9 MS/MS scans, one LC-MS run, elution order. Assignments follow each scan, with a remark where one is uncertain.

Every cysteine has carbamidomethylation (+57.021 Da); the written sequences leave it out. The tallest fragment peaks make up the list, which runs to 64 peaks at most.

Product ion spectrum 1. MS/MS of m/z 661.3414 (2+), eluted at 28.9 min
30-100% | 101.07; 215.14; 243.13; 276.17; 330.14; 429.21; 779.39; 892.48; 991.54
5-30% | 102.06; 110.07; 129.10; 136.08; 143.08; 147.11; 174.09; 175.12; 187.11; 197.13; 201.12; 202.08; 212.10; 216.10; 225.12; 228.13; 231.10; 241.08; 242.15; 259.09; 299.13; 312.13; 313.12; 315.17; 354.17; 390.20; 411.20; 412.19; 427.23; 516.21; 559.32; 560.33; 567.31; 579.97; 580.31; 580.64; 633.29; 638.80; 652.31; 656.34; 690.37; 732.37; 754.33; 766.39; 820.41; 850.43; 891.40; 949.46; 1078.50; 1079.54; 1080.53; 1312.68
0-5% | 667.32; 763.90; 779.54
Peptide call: NSQVLPDGTYVK picked at isotope +1
Confidence: almost certain
Alternative assignments: none
Modifications: none
Molecular formula: C58H93N15O20
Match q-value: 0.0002
Species: Psylliodes chrysocephalus
Order not fixed by the main ion series: N1-S2, P6-D7, G8-V11
Ions assigned: 779.39 y7, 330.14 b3, 892.48 y8, 429.21 b4, 101.07 immonium Q, 991.54 y9, 129.10 y1-18, 147.11 y1, 567.31 y5, 312.13 b3-18, 174.09 a2, 313.12 b3-17, 412.19 b4-17, 202.08 b2, 315.17 internal SQV, 136.08 immonium Y, 390.20 y7^2, 411.20 b4-18

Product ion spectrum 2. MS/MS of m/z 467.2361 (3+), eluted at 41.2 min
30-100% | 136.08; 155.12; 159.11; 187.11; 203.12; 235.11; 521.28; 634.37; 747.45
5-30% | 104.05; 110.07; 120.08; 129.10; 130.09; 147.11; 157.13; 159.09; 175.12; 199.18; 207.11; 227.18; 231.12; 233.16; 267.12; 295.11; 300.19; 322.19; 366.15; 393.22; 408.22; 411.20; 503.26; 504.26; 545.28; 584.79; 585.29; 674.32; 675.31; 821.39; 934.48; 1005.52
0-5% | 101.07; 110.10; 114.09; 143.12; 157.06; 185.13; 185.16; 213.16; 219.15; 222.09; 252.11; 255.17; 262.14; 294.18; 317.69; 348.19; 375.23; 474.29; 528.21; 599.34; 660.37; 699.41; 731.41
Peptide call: VMYAIFEHNFK picked at isotope +1
Confidence: almost certain
Alternative assignments: none
Modifications: none
Molecular formula: C67H95N15O16S
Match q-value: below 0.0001
Species: Psylliodes chrysocephalus
Order not fixed by the main ion series: V1-M2
Ions assigned: 203.12 a2, 136.08 immonium Y, 821.39 y6, 120.08 immonium F, 934.48 y7, 545.28 y4, 147.11 y1, 674.32 y5, 1005.52 y8, 129.10 y1-18, 366.15 internal MYA, 231.12 b2, 503.26 y8^2, 408.22 y3, 411.20 y6^2, 110.07 immonium H, 104.05 immonium M, 130.09 y1-17, 585.29 y9^2 M+1, 584.79 y9^2, 348.19 internal YAI, 294.18 y2

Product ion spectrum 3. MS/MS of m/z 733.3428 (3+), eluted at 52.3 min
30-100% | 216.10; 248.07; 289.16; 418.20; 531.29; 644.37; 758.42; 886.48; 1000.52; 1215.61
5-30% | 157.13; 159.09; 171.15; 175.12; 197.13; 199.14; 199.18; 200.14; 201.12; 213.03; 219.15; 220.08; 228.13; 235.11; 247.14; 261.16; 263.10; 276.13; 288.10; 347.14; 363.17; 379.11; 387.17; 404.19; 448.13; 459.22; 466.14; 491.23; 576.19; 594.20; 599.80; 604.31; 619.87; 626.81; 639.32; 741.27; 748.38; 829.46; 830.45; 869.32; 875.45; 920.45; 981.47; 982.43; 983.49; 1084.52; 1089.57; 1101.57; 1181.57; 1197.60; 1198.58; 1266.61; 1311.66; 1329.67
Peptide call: SCMSQFQINTNGANLIENR picked at isotope +1
Confidence: almost certain
Alternative assignments: none
Modifications: only the fixed ones
Molecular formula: C89H145N29O32S2
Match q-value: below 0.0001
Species: Psylliodes chrysocephalus
Order not fixed by the main ion series: S1-C2
Ions assigned: 248.07 b2, 531.29 y4, 758.42 y6, 418.20 y3, 886.48 y8, 289.16 y2, 1000.52 y9, 1215.61 y11, 216.10 internal SQ, 644.37 y5, 379.11 b3, 1198.58 y11-17, 276.13 internal QF, 829.46 y7, 175.12 y1, 1101.57 y10, 594.20 b5, 741.27 b6, 220.08 a2, 228.13 internal IN, 983.49 y9-17, 1197.60 y11-18, 576.19 b5-18, 869.32 b7, 466.14 b4, 491.23 internal SQFQ, 200.14 internal IN-28, 1311.66 y12-17, 347.14 internal MSQ, 404.19 internal QFQ, 363.17 internal SQF, 448.13 b4-18, 599.80 y11-17^2

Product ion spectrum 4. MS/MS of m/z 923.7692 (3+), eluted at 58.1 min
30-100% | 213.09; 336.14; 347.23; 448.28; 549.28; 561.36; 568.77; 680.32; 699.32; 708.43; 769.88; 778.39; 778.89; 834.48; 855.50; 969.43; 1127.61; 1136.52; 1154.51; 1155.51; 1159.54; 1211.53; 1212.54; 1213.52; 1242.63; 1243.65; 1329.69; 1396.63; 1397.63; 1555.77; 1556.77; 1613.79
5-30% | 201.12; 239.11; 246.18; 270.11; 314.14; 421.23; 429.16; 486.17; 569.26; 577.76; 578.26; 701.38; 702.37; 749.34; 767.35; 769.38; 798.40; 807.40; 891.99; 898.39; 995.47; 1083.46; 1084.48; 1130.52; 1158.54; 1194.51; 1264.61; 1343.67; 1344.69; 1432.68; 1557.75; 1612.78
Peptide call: FEQQAALKAEGDDEVPLLDEDFCK picked at isotope +2
Confidence: about even
Alternative assignments: none
Ions assigned: 1136.52 y9, 568.77 y9^2

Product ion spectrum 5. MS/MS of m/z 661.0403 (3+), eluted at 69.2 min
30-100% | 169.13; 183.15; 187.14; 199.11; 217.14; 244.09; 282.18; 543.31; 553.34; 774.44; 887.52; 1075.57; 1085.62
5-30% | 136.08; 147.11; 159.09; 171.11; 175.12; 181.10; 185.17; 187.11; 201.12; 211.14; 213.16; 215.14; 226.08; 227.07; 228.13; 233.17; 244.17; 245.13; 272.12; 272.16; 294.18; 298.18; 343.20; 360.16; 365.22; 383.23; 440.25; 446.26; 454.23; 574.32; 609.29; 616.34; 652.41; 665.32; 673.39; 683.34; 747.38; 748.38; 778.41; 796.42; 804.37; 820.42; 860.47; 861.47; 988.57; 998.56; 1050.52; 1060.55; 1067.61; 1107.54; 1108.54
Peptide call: DQPIATGIVPTITVQEAVK picked at isotope +1
Confidence: almost certain
Alternative assignments: none
Modifications: none
Molecular formula: C88H150N22O29
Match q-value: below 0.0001
Species: Psylliodes chrysocephalus
Order not fixed by the main ion series: D1-Q2, P3-I4, A5-G7, E16-V18
Ions assigned: 187.14 internal TI-28, 1085.62 y10, 543.31 y10^2, 244.09 b2, 774.44 y7, 887.52 y8, 553.34 internal PIATGI, 199.11 internal PT, 183.15 internal PI-28, 282.18 internal PIA, 683.34 b7, 215.14 internal TI, 988.57 y9, 171.11 internal GI, 796.42 b8, 574.32 y5, 609.29 b6-17, 227.07 b2-17, 673.39 y6, 147.11 y1, 181.10 internal PT-18, 185.17 internal IV-28, 665.32 b7-18, 1067.61 y10-18, 440.25 internal PIATG, 211.14 internal PI, 343.20 internal IATG, 383.23 internal PIAT, 446.26 y4, 213.16 internal IV, 298.18 internal VPT, 778.41 b8-18, 228.13 internal VQ, 201.12 internal TV, 226.08 b2-18, 272.16 internal TGI, 454.23 b4

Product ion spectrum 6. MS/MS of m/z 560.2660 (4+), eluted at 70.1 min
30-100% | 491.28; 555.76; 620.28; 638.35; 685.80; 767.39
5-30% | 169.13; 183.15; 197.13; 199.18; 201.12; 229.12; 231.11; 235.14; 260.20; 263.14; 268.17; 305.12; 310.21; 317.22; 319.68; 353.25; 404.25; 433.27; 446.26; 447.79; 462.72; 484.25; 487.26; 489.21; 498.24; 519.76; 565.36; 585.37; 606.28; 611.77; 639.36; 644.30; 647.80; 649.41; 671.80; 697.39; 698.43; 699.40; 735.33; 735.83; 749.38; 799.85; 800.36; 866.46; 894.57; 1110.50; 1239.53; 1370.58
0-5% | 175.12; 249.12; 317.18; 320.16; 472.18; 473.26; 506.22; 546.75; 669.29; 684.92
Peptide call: VYGLNNIQADEMVEFSSGLK with an aluminium ion in place of three protons (+23.958 Da); the site is not settled
Confidence: about even
Alternative assignments: none
Ions assigned: 638.35 y6, 555.76 precursor-18^4, 491.28 y5, 767.39 y7, 404.25 y4, 235.14 a2, 749.38 y7-18, 317.22 y3, 263.14 b2, 260.20 y2, 229.12 internal VE, 201.12 internal VE-28, 866.46 y8, 644.30 b6-17, 319.68 y6^2, 320.16 b3

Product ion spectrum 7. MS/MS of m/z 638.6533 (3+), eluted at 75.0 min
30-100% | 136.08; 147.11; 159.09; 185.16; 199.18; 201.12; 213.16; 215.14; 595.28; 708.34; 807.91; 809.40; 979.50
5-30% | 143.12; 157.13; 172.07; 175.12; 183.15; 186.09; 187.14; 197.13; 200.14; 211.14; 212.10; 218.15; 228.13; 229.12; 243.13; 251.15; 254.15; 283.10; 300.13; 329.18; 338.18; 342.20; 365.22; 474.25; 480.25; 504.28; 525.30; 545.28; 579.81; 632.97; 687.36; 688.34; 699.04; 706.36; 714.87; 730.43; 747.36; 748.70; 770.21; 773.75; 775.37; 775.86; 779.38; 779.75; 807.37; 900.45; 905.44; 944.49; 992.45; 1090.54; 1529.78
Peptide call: unassigned

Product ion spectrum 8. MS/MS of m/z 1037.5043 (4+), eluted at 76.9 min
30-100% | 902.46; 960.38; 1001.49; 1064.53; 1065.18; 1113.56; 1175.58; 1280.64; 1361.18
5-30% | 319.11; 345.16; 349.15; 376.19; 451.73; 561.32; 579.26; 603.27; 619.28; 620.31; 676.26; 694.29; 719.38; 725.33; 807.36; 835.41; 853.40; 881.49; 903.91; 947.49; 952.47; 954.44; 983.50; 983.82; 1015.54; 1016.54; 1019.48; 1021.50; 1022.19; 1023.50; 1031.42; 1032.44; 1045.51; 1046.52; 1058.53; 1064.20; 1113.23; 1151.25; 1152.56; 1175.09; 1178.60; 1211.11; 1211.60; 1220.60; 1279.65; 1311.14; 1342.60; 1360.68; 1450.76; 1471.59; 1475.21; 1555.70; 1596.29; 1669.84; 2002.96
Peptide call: LDFSCALFGADGGLVSNAPHIPVHLGSMQEAVQYQMGAR picked at isotope +3
Confidence: highly likely
Alternative assignments: none
Modifications: only the fixed ones
Molecular formula: C181H279N51O55S3
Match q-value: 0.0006
Species: Psylliodes chrysocephalus
Order not fixed by the main ion series: L1-F3, S4-A6, G9-A10, D11-L14, S16-A18, P19-I21, P22-L25, G26-Q29, Y34-R39
Ions assigned: 1175.58 y21^2 M+1, 1064.53 y31^3 M+1, 1113.56 y32^3 M+1, 1001.49 y18^2, 1361.18 y25^2 M+1, 1311.14 y24^2, 694.29 b6, 853.40 y7, 1175.09 y21^2, 1152.56 y10, 1064.20 y31^3, 725.33 y6, 1023.50 y9, 952.47 y8, 807.36 b7, 1555.70 y14, 954.44 b8, 319.11 internal SCA, 1360.68 y25^2, 1113.23 y32^3, 376.19 b3, 1021.50 y29^3, 345.16 internal CAL

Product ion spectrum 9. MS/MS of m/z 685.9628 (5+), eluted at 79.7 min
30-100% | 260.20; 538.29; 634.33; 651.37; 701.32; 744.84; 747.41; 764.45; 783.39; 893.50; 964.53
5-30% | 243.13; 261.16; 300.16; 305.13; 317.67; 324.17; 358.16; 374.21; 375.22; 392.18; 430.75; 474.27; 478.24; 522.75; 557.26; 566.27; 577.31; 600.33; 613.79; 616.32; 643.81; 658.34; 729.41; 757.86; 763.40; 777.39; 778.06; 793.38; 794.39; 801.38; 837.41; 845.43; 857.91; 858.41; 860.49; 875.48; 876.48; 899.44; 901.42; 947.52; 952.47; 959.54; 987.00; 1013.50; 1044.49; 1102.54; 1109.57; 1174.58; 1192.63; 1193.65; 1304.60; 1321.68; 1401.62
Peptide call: HSVPGVGLISPPPHHDIYSIEDLAELIYDLK picked at isotope +1
Confidence: almost certain
Alternative assignments: none
Modifications: none
Molecular formula: C158H242N38O47
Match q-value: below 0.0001
Species: Psylliodes chrysocephalus
Order not fixed by the main ion series: H1-V3, P4-G5, P11-I20, E21-D22, L30-K31
Ions assigned: 634.33 b7, 747.41 b8, 651.37 y5, 538.29 y4, 893.50 y7, 783.39 b22^3, 764.45 y6, 964.53 y8, 260.20 y2, 375.22 y3, 374.21 b8^2, 474.27 b10^2, 478.24 b5, 577.31 b6, 324.17 b3, 430.75 b9^2, 317.67 b7^2, 392.18 internal DIY, 1174.58 b22^2, 1321.68 y11, 358.16 internal IED, 300.16 internal DLA, 729.41 b8-18, 243.13 internal IE, 616.32 b7-18, 860.49 b9, 987.00 b19-18^2

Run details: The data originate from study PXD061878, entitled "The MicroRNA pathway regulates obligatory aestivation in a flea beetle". The analysed material came from Psylliodes chrysocephalus. Sample details: material: whole body, adult females (pool of 4). Proteins were subjected to digestion with trypsin. Run on Q Exactive, fragmented with HCD.